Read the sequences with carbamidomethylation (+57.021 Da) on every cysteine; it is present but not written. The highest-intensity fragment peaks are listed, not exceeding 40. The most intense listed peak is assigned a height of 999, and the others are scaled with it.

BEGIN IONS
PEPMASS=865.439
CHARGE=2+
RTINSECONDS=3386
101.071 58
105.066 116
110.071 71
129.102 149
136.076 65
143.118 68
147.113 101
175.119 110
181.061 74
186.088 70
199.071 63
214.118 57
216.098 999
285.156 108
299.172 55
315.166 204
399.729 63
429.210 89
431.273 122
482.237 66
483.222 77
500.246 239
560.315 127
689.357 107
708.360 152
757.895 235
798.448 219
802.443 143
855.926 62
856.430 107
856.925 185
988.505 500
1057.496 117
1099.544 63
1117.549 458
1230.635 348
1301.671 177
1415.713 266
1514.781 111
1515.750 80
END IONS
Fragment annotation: Q immonium (101.07) | y1-H2O (129.10) | y1 (147.11) | internal NA (186.09) | b2-NH3 (199.07) | internal VN (214.12) | b2 (216.10) | internal VNA (285.16) | internal NAL (299.17) | b3 (315.17) | b4 (429.21) | y3 (431.27) | b5-H2O (482.24) | b5-NH3 (483.22) | b5 (500.25) | y4 (560.32) | y5 (689.36) | y12++ (708.36) | y13++ (757.90) | y6 (802.44) | precursor-H2O++ (856.43) | precursor-NH3++ (856.93) | y8 (988.51) | y9-H2O (1099.54) | y9 (1117.55) | y10 (1230.64) | y11 (1301.67) | y12 (1415.71) | y13 (1514.78)
ID: SQVNALEGELEEQRK
Confidence: 99%
Could also be: none
Modified residues: none | Calculated monoisotopic mass: 1728.8642 Da | Matched intensity: 84% | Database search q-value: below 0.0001 | Protein match: Huntingtin-interacting protein 1-related protein (HIP1R, O75146)

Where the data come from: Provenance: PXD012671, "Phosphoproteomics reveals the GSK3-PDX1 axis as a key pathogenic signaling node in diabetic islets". The study covers Homo sapiens and Mus musculus. Recorded for this sample: material: pancreatic islets. Protease for the digest: trypsin. The instrument in this experiment was Q Exactive; ions were fragmented by HCD.